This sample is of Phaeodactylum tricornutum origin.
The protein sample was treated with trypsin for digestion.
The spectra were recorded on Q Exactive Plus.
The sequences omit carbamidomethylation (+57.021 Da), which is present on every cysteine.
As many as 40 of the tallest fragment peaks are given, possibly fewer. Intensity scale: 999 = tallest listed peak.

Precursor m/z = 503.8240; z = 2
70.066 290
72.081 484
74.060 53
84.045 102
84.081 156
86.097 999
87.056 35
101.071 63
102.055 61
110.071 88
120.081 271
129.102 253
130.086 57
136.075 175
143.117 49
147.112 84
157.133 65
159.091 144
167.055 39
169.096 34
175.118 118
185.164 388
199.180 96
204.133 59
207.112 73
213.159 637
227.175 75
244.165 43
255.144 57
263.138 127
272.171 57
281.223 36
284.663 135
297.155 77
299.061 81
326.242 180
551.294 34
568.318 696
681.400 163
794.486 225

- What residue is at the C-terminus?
  It is arginine (R).

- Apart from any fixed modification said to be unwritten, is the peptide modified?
  No, nothing to report.

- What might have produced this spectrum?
  VLLLPAQPR (0.99)

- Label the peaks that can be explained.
  70.07 is imm(P), 72.08 is imm(V), 84.05 is imm(Q-NH3), 86.10 is imm(L/I), 101.07 is imm(Q), 169.10 is internal PA, 175.12 is y1, 185.16 is a2, 199.18 is internal LL-CO, 213.16 is b2, 227.18 is internal LL, 255.14 is y2-NH3, 272.17 is y2, 284.66 is y5++, 297.16 is internal PAQ, 326.24 is b3, 551.29 is y5-NH3, 568.32 is y5, 681.40 is y6, 794.49 is y7

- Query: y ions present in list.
  y1, y2, y5, y6 and y7.

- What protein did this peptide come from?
  Uncharacterized protein (PHATRDRAFT_50388, B7GDY7), residues 206 to 214.